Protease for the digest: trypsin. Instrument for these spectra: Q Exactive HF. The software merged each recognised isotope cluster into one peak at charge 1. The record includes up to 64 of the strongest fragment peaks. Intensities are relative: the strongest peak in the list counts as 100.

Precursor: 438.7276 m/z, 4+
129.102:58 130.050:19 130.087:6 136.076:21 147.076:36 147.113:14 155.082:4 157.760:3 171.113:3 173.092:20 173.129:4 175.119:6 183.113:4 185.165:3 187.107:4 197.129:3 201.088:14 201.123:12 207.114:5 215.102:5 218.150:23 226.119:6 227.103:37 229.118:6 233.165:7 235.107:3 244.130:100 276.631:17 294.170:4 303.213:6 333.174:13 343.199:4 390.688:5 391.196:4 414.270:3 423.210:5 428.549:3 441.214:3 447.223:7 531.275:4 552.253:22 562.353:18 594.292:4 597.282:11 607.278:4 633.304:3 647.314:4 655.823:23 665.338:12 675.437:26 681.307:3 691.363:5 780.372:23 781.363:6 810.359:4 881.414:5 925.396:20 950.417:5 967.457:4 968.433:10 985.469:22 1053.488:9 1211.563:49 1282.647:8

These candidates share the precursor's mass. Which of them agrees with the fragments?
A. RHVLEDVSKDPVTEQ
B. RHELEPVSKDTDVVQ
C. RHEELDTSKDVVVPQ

Option C.

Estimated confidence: 99%
Fragment assignments:
y1-17	130.050
y1	147.076
int DV-28	187.107
int VP	197.129
int LD-28	201.123
int DV	215.102
y2-18	226.119
y2-17	227.103
int LD	229.118
y2	244.130
b4^2+	276.631
b2	294.170
b5^2+	333.174
y3	343.199
b6^2+	390.688
b3	423.210
b7^2+	441.214
b4	552.253
b10-18^2+	597.282
b11^2+	655.823
b5	665.338
b6	780.372
b7	881.414
b8	968.433
b10	1211.563